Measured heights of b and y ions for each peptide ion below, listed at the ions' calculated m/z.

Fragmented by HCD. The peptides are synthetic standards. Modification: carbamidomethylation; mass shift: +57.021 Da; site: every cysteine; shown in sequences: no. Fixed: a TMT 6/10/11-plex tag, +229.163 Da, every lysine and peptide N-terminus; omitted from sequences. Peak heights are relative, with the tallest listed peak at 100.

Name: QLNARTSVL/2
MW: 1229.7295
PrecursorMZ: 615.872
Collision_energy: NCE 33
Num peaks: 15
132.102 10 y1
231.170 19 y2
358.229 67 b1
406.751 62 b5²⁺
419.250 3 y4
457.274 18 b6²⁺
471.313 26 b2
500.790 45 b7²⁺
550.325 100 b8²⁺
575.351 4 y5
585.356 28 b3
646.388 12 y6
656.393 19 b4
760.431 24 y7
873.515 43 y8

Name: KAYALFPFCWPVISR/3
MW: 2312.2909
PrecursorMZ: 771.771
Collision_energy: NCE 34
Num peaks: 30
175.119 5 y1
262.151 3 y2
286.182 2 y5²⁺
294.218 2 b1²⁺
329.736 5 b2²⁺
375.235 3 y3
411.268 17 b3²⁺
446.786 51 b4²⁺
474.303 1 y4
503.328 100 b5²⁺
571.356 27 y5
576.863 99 b6²⁺
581.297 21 y9²⁺
587.428 2 b1
625.389 2 b7²⁺
654.832 7 y10²⁺
658.465 1 b2
698.923 8 b8²⁺
757.436 13 y6
778.939 9 b9²⁺
821.529 3 b3
871.978 2 b10²⁺
892.566 7 b4
917.466 14 y7
1005.650 11 b5
1064.535 8 y8
1152.718 10 b6
1161.587 37 y9
1308.656 5 y10
1421.740 1 y11

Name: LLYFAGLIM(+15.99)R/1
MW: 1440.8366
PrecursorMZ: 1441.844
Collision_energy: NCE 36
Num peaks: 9
175.119 14 y1
343.254 37 b1
456.338 60 b2
619.402 74 b3
766.470 60 b4
837.507 64 b5
894.529 100 b6
1007.613 93 b7
1120.697 48 b8

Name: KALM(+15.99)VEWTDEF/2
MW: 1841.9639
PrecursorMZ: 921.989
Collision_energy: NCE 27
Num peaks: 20
166.086 5 y1
295.129 6 y2
410.156 3 y3
509.330 17 b5²⁺
511.203 8 y4
573.852 83 b6²⁺
587.428 14 b1
658.465 7 b2
666.891 63 b7²⁺
697.283 11 y5
717.415 40 b8²⁺
771.549 13 b3
774.928 100 b9²⁺
826.325 2 y6
839.450 83 b10²⁺
918.585 9 b4
1017.653 8 b5
1146.696 18 b6
1332.775 5 b7
1433.823 2 b8

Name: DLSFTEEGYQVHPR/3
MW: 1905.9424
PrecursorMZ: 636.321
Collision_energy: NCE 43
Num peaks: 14
175.119 57 y1
272.172 62 y2
345.197 43 b1
409.231 27 y3
458.281 39 b2
508.299 26 y4
545.313 100 b3
636.358 32 y5
692.382 38 b4
793.429 24 b5
856.442 24 y7
922.472 10 b6
985.485 9 y8
1108.536 9 b8

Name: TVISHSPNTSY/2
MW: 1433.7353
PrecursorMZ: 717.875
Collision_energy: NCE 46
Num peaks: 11
182.081 7 y1
269.113 5 y2
331.218 52 b1
384.234 5 b5²⁺
427.750 7 b6²⁺
430.286 89 b2
476.277 2 b7²⁺
543.370 78 b3
630.402 100 b4
767.461 7 b5
854.493 2 b6

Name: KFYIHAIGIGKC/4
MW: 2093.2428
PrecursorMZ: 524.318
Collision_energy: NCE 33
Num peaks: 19
179.048 8 y1
353.710 5 y4²⁺
382.220 4 y5²⁺
383.239 100 b5³⁺
406.918 30 b6³⁺
438.762 7 y6²⁺
444.613 5 b7³⁺
449.284 20 b3²⁺
463.620 26 b8³⁺
505.826 95 b4²⁺
536.306 9 y2
574.355 59 b5²⁺
593.328 57 y3
609.874 50 b6²⁺
666.416 12 b7²⁺
694.926 13 b8²⁺
706.412 10 y4
763.433 61 y5
876.517 6 y6

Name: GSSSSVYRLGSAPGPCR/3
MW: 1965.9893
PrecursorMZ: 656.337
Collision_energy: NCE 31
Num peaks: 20
175.119 90 y1
287.192 10 b1
293.642 23 y5²⁺
329.160 2 y6²⁺
335.150 2 y2
374.224 8 b2
432.202 13 y3
461.256 9 b3
489.224 14 y4
527.280 57 b8²⁺
535.780 7 y10²⁺
548.288 18 b4
583.822 3 b9²⁺
586.277 80 y5
612.333 11 b10²⁺
617.311 33 y11²⁺
635.320 74 b5
655.849 48 b11²⁺
657.314 100 y6
666.846 6 y12²⁺

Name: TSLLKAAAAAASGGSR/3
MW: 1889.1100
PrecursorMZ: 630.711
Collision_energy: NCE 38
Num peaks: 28
175.119 72 y1
331.218 34 b1
376.194 10 y4
418.250 26 b2
463.226 12 y5
501.342 65 b5²⁺
531.334 41 b3
534.263 20 y6
536.860 67 b6²⁺
572.379 100 b7²⁺
605.300 28 y7
607.897 82 b8²⁺
623.857 37 y12²⁺
643.416 81 b9²⁺
644.418 32 b4
676.337 35 y8
678.934 64 b10²⁺
680.399 33 y13²⁺
714.453 36 b11²⁺
736.941 14 y14²⁺
747.374 39 y9
757.969 18 b12²⁺
780.457 43 y15²⁺
786.480 13 b13²⁺
814.990 16 b14²⁺
818.411 37 y10
858.506 33 b15²⁺
889.449 42 y11

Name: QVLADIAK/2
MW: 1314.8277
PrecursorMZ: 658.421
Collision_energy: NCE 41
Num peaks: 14
358.229 100 b1
376.276 51 y1
447.313 40 y2
457.297 67 b2
560.397 53 y3
570.381 40 b3
641.418 23 b4
675.424 25 y4
746.461 28 y5
756.445 88 b5
859.545 32 y6
869.529 20 b6
940.567 12 b7
958.613 25 y7

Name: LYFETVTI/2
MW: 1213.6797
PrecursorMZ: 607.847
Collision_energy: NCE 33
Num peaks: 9
132.102 17 y1
233.150 98 y2
343.254 11 b1
506.318 28 b2
653.386 34 b3
782.429 72 b4
883.476 100 b5
982.545 36 b6
1083.592 8 b7

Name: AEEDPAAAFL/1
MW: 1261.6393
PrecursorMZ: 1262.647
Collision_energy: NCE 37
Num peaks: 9
279.170 2 y2
301.207 19 b1
430.250 27 b2
559.292 21 b3
674.319 100 b4
771.372 9 b5
842.409 17 b6
913.446 12 b7
984.484 5 b8

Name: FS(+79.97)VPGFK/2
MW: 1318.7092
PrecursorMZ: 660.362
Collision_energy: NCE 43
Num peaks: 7
339.213 1 y4²⁺
376.276 32 y1
377.239 34 b1
544.237 2 b2
580.366 15 y3
677.418 100 y4
776.487 7 y5